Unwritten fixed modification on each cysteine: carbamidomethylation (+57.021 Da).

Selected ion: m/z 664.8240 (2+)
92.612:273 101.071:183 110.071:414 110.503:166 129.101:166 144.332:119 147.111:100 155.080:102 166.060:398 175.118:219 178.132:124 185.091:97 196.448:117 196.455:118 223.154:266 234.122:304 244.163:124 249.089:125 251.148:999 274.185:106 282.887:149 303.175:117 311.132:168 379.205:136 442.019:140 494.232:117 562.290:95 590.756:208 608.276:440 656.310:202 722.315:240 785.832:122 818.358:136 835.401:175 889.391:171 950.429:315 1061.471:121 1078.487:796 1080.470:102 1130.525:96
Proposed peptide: LHQDICTASQR (99%)
Mass error: +2.4 ppm; Intensity explained: 55%; Bond coverage: 8 of 10; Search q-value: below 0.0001; Species: Sparus aurata; Neutral mass: 1327.633 Da; Order taken from the database: T7-S9
Ions assigned:
m/z 101.071: immonium Q
m/z 110.071: immonium H
m/z 175.118: y1
m/z 223.154: a2
m/z 251.148: b2
m/z 303.175: y2
m/z 379.205: b3
m/z 494.232: b4
m/z 562.290: y5
m/z 608.276: y10++
m/z 656.310: prec-NH3++
m/z 722.315: y6
m/z 835.401: y7
m/z 950.429: y8
m/z 1078.487: y9

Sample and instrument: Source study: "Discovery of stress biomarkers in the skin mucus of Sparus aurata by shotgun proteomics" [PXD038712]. Derived from Sparus aurata. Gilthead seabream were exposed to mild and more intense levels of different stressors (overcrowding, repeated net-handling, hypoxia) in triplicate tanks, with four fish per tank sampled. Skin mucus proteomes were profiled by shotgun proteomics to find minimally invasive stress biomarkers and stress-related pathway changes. Sample conditions: material: skin mucus; treatment: repeated net-handling. Digestion: trypsin. Instrument used: Q Exactive.